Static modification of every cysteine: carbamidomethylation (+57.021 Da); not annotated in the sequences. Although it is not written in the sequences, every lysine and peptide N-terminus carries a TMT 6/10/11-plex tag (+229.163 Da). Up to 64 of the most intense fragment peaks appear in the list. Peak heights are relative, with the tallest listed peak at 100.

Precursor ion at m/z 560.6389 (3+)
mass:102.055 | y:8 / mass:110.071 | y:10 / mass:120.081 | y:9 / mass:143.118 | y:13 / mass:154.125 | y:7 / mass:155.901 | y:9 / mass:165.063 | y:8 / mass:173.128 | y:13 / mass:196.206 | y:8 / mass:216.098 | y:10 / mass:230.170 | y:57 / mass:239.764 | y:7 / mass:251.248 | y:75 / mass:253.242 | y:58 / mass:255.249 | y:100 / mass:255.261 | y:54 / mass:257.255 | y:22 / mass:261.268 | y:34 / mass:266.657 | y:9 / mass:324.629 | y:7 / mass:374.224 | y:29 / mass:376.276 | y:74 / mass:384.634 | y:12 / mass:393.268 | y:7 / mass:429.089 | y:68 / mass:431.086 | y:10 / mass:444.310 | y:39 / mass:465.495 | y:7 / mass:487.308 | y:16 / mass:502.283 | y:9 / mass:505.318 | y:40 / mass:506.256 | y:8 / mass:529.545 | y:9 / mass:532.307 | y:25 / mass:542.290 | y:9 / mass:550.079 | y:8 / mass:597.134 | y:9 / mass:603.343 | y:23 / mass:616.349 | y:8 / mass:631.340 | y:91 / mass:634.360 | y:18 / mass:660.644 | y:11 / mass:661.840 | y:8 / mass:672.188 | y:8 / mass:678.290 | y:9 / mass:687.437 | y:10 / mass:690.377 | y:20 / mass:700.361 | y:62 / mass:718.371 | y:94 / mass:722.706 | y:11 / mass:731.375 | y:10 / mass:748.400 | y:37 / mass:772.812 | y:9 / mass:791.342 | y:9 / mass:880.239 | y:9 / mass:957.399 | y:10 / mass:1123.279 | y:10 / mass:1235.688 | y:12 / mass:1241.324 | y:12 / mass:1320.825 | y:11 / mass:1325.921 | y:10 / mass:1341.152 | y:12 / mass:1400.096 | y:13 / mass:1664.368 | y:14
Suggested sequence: GSWASLTNEEK (firm)
Modified residues: only the fixed ones | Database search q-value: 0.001 | Source protein: Cytochrome c oxidase subunit 4 (A0A3Q2EFQ3) | Observed mass: 1678.895 Da | Order not shown by the fragments: G1-S2, W3-A4, L6-T7
Fragment assignments:
376.276	y(1)
505.318	y(2)
634.360	y(3)
748.400	y(4)
374.224	b(2)
631.340	b(4)
718.371	b(5)
487.308	y(2)-H2O
616.349	y(3)-H2O
731.375	y(4)-NH3
542.290	b(3)-H2O
700.361	b(5)-H2O
532.307	a(3)
603.343	a(4)
690.377	a(5)
102.055	Imm-E
230.170	whole tag

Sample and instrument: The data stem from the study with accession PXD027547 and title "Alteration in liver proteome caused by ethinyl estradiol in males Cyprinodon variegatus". Source species: Cyprinodon variegatus. The study asks how the synthetic estrogen ethinyl estradiol changes the liver proteome of adult male sheepshead minnow. Fish were exposed to 100 ng/L ethinyl estradiol or a DMSO solvent control for 7 days. Five pools per treatment, each of three fish, were labelled in one TMT10-plex set and split into 8 fractions. Conditions of this sample: run type: fraction series; material: liver; sex: male; TMT mix: 5 ethinyl estradiol 100 ng/L pools and 5 solvent control (DMSO) pools; time: 7 days exposure. The proteins had been digested by trypsin. Mass spectrometer used: LTQ Orbitrap Elite.